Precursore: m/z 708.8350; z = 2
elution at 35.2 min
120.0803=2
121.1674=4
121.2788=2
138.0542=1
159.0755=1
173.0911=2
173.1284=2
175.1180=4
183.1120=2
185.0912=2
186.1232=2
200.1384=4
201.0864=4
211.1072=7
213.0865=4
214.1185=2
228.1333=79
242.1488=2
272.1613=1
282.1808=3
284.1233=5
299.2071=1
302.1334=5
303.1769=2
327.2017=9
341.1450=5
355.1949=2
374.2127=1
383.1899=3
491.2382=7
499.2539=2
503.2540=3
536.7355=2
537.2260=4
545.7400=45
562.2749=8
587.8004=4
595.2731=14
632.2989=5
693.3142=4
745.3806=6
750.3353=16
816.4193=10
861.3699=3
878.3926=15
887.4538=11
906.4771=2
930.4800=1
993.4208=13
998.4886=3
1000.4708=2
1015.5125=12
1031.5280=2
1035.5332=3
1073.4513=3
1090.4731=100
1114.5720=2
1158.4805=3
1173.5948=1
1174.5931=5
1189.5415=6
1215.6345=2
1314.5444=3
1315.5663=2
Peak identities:
| m/z | ion |
|---|---|
| 1090.4731 | y10 |
| 228.1333 | b2 |
| 545.7400 | y10(2+) |
| 750.3353 | y7 |
| 878.3926 | y8 |
| 595.2731 | y11(2+) |
| 993.4208 | y9 |
| 327.2017 | b3 |
| 562.2749 | y5 |
| 491.2382 | y4 |
| 211.1072 | b2-NH3 |
| 1189.5415 | y11 |
| 341.1450 | internal PDQ |
| 213.0865 | internal PD |
| 200.1384 | a2 |
| 175.1180 | y1 |
| 537.2260 | y10-NH3(2+) |
| 693.3142 | y6 |
| 861.3699 | y8-NH3 |
| 1073.4513 | y10-NH3 |
| 303.1769 | y2 |
| 186.1232 | internal NV-CO |
| 185.0912 | internal PD-CO |
| 536.7355 | y10-H2O(2+) |
| 214.1185 | internal NV |
| 299.2071 | a3 |
Peptide candidates:
#1 LNVPDQGMAGMQR (confidence 99%)
PTMs: none
Chemical formula: C57H97N19O19S2
Error: -6.7 ppm
Explained intensity: 75%
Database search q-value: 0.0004
Taxon: Homo sapiens
Neutral mass: 1415.655 Da
Cleavage: one end was not made by the enzyme
Order not fixed by the main ion series: L1-N2, G10-M11

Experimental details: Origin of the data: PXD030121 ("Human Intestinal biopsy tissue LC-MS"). The sample derives from Homo sapiens. Experimental condition: material: colon biopsy tissue; clinical group: severe ulcerative colitis; treatment: none (no infliximab history). The protein sample was treated with trypsin for digestion. Which instrument and fragmentation? Orbitrap Exploris 480 and HCD.